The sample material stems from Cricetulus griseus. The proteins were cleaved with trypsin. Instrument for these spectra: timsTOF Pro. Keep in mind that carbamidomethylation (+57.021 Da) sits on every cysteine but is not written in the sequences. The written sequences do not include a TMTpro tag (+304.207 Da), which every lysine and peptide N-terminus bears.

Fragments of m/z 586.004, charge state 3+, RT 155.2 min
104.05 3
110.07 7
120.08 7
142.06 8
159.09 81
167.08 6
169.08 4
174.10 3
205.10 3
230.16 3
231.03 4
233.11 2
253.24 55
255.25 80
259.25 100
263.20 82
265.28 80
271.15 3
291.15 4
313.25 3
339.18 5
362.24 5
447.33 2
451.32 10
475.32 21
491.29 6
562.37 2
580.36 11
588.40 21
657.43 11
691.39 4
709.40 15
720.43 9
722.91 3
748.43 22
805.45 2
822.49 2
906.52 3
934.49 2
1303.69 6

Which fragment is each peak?
159.09: W immonium
362.24: b1
451.32: y1
475.32: b2
580.36: y2
588.40: b3
691.39: y3-H2O
709.40: y3
720.43: a4
748.43: b4
822.49: y4

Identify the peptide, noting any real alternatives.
{"GLLCWIEEK": "very high, 99%"}

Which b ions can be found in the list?
b1, b2, b3 and b4.

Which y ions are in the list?
y1, y2, y3 and y4.

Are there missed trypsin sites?
The peptide contains none.